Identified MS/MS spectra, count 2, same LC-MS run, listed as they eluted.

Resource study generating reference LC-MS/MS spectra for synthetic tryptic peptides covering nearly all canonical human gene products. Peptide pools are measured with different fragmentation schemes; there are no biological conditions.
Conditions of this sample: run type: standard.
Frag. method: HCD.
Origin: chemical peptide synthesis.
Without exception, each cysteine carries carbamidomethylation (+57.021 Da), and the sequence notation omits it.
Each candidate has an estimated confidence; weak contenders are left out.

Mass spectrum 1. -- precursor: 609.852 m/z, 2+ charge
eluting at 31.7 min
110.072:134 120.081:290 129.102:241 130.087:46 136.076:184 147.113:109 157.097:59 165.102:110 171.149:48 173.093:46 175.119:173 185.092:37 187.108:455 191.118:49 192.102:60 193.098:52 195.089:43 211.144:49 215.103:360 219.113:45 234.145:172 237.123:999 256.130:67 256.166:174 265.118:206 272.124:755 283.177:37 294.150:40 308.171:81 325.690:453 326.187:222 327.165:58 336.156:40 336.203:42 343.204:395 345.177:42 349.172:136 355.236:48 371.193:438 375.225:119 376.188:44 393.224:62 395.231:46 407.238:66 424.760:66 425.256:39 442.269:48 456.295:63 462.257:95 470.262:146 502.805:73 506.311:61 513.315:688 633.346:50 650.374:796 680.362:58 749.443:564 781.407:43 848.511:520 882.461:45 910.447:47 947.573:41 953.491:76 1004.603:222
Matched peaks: 175.119: y1 +R, 456.295: y4 +LPA, 513.315: y5 +G, 650.374: y6 +H, 325.690: y6^2+, 749.443: y7 +V, 375.225: y7^2+, 848.511: y8 +V, 424.760: y8^2+, 947.573: y9 +V, 1004.603: y10 +G, 502.805: y10^2+, 215.103: b2 +DV, 272.124: b3 +G, 371.193: b4 +V, 470.262: b5 +V, 633.346: y6-NH3, 187.108: a2, 442.269: a5, 129.102: VG-CO internal, 157.097: VG internal, 195.089: HG internal, 211.144: LP internal, 256.166: VGV internal, 308.171: HGL internal, 336.203: VVH internal, 355.236: VGVV internal, 393.224: VVHG internal, 407.238: VHGL internal, 110.072: imm. H
Shortlist: {"DVGVVVHGLPAR": "firm"}

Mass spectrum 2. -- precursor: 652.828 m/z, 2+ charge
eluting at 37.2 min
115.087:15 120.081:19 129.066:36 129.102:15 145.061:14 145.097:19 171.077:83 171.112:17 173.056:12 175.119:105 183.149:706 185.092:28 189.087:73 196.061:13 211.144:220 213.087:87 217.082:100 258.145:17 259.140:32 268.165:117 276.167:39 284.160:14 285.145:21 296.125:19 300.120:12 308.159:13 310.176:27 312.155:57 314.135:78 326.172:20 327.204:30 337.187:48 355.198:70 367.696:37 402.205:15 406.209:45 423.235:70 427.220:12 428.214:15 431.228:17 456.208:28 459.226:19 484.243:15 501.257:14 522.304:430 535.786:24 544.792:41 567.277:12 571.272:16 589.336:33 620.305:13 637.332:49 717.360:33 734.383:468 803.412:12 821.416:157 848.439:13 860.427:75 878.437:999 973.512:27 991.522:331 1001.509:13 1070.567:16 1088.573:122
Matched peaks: 175.119: y1 +R, 276.167: y2 +T, 423.235: y3 +F, 522.304: y4 +V, 637.332: y5 +D, 734.383: y6 +P, 367.696: y6^2+, 821.416: y7 +S, 878.437: y8 +G, 991.522: y9 +L, 1088.573: y10 +P, 544.792: y10^2+, 217.082: b2 +TD, 314.135: b3 +P, 427.220: b4 +L, 484.243: b5 +G, 571.272: b6 +S, 259.140: y2-NH3, 406.209: y3-NH3, 620.305: y5-NH3, 717.360: y6-NH3, 803.412: y7-H2O, 402.205: y7-H2O^2+, 860.427: y8-H2O, 973.512: y9-H2O, 1070.567: y10-H2O, 535.786: y10-H2O^2+, 296.125: b3-H2O, 189.087: a2, 145.061: GS internal, 171.112: LG internal, 183.149: PL-CO internal, 185.092: SP internal, 211.144: PL internal, 213.087: DP internal, 258.145: LGS internal, 268.165: PLG internal, 300.120: SPD internal, 312.155: PDV internal, 326.172: DPL internal, 355.198: PLGS internal, 459.226: PDVF internal, 567.277: PLGSPD internal, 120.081: imm. F
Shortlist: {"TDPLGSPDVFTR": "firm"}